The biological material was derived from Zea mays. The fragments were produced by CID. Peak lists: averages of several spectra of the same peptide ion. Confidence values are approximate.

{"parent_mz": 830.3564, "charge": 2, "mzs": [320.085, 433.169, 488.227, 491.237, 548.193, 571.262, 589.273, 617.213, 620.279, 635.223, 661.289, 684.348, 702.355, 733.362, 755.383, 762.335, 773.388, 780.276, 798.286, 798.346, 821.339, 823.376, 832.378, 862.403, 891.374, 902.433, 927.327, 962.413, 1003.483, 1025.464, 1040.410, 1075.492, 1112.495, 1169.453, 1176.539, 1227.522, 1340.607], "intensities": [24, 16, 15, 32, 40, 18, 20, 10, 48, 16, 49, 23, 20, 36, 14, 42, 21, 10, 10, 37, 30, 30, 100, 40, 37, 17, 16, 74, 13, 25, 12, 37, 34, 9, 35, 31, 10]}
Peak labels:
491.237	y5
620.279	y6
733.362	y7
862.403	y8
1025.464	y9
1112.495	y10
1227.522	y11
1340.607	y12
320.085	b3
433.169	b4
548.193	b5
635.223	b6
798.286	b7
927.327	b8
1040.410	b9
1169.453	b10
617.213	b6-H2O
780.276	b7-H2O
798.346	p-CH4SO 2+
821.339	p-H2O 2+
First choice: M(+15.99)GDLDSYEIEGGETK - firm
Modified residues: oxidation on M1
Order not shown by the fragments: M1-D3, G11-K15